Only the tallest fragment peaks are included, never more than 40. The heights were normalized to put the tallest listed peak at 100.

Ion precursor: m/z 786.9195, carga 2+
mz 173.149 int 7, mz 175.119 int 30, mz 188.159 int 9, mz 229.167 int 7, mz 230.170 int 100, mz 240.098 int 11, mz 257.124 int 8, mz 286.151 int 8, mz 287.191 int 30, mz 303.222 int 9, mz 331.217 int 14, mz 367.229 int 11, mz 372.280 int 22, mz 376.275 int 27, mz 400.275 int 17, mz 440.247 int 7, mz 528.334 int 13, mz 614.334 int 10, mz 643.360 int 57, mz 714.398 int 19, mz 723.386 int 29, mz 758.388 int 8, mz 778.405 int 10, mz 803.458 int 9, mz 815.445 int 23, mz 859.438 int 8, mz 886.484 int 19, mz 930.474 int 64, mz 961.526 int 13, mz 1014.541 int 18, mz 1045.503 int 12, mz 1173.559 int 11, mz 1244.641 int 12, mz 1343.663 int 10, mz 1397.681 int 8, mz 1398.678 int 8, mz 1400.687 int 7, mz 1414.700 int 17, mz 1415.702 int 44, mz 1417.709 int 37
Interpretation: [+229.1629]-GLQDATAQQQQR
P(correct): 99%
Modifications: a TMT 6/10/11-plex tag on the N-terminus
Molecular formula: C61[13C]4H110N21[15N]O23
Error: +1.6 ppm
Intensity explained: 61%
Cleavages seen: 9 of 11
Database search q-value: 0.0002
Measured neutral mass: 1571.824 Da
Order not fixed by the main ion series: none
Annotation:
mz 173.149 int 7 label n/a, mz 175.119 int 30 label y1+, mz 188.159 int 9 label n/a, mz 229.167 int 7 label n/a, mz 230.170 int 100 label cleaved tag, mz 240.098 int 11 label n/a, mz 257.124 int 8 label QQ internal, mz 286.151 int 8 label y2-NH3+, mz 287.191 int 30 label b1+, mz 303.222 int 9 label n/a, mz 331.217 int 14 label n/a, mz 367.229 int 11 label n/a, mz 372.280 int 22 label a2+, mz 376.275 int 27 label n/a, mz 400.275 int 17 label b2+, mz 440.247 int 7 label n/a, mz 528.334 int 13 label b3+, mz 614.334 int 10 label n/a, mz 643.360 int 57 label b4+, mz 714.398 int 19 label b5+, mz 723.386 int 29 label n/a, mz 758.388 int 8 label y6+, mz 778.405 int 10 label precursor-NH3++, mz 803.458 int 9 label n/a, mz 815.445 int 23 label b6+, mz 859.438 int 8 label y7+, mz 886.484 int 19 label b7+, mz 930.474 int 64 label y8+, mz 961.526 int 13 label n/a, mz 1014.541 int 18 label b8+, mz 1045.503 int 12 label y9+, mz 1173.559 int 11 label y10+, mz 1244.641 int 12 label n/a, mz 1343.663 int 10 label n/a, mz 1397.681 int 8 label n/a, mz 1398.678 int 8 label n/a, mz 1400.687 int 7 label n/a, mz 1414.700 int 17 label n/a, mz 1415.702 int 44 label n/a, mz 1417.709 int 37 label n/a

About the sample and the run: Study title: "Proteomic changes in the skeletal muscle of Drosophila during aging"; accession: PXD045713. Source species: Drosophila melanogaster. Experimental condition: run type: fraction series; strain: w1118; material: thorax (skeletal muscle), male; mixed conditions: age 1 week and 8 weeks; fraction: 9. Digestion of the proteins employed trypsin. Spectra from Orbitrap Fusion, fragmentation method HCD.